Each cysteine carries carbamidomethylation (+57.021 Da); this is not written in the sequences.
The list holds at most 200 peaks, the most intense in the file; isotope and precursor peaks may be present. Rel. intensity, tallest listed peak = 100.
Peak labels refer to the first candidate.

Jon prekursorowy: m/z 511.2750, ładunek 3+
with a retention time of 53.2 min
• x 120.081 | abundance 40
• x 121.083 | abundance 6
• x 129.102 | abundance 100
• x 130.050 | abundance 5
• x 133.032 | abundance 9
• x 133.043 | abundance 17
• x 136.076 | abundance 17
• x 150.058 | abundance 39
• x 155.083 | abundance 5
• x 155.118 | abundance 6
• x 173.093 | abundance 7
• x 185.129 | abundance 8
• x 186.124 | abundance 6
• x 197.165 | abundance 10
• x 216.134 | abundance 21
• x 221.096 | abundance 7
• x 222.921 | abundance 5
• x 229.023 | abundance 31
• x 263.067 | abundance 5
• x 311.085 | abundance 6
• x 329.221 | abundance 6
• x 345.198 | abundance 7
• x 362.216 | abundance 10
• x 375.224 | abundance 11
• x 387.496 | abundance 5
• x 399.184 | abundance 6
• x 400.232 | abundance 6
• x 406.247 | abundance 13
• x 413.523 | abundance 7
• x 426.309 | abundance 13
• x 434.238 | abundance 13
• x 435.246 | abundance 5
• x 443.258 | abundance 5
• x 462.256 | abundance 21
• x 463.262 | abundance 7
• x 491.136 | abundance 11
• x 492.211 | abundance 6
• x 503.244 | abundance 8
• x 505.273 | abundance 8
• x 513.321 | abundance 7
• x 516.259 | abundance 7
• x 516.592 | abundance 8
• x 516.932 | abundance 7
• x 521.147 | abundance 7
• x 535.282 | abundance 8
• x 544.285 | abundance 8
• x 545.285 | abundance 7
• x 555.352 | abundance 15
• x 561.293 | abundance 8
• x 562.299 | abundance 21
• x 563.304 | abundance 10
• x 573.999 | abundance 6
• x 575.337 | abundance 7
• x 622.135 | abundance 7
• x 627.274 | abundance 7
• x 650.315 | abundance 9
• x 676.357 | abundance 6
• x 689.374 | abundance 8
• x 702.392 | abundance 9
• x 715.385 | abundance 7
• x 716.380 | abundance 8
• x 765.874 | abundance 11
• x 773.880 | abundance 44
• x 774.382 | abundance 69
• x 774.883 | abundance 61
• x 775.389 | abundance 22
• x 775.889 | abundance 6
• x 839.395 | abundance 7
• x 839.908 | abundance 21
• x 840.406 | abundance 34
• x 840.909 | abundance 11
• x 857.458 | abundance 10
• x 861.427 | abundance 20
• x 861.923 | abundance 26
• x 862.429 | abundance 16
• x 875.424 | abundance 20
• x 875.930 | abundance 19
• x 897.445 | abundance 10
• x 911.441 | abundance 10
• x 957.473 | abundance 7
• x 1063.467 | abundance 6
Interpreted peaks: 133.04 = immonium C(cam) | 345.20 = y6(2+) | 375.22 = y3 | 426.31 = b4 | 462.26 = y4 | 463.26 = y4 iso1 | 505.27 = prec-H2O(3+) | 555.35 = b5 | 575.34 = y5 | 689.37 = y6 | 715.39 = b6 | 957.47 = b8
Sequences that fit: {"KLALECQNISKLD": "90%"}
Modifications: only the fixed ones
Elemental formula: C65H114N18O22S
Monoisotopic mass: 1530.8076 Da
Error: -2.9 ppm
Matched intensity: 11%
Cleavages seen: 7 of 12
Stretches of unproven order: K1-L4, K11-D13

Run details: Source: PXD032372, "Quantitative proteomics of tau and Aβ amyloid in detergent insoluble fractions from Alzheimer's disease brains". This sample is of Homo sapiens origin. Experimental condition: material: frontal cortex; clinical group: Alzheimer's disease. Enzyme: Lys-N. Fragment spectra were generated by HCD and measured on Orbitrap Eclipse.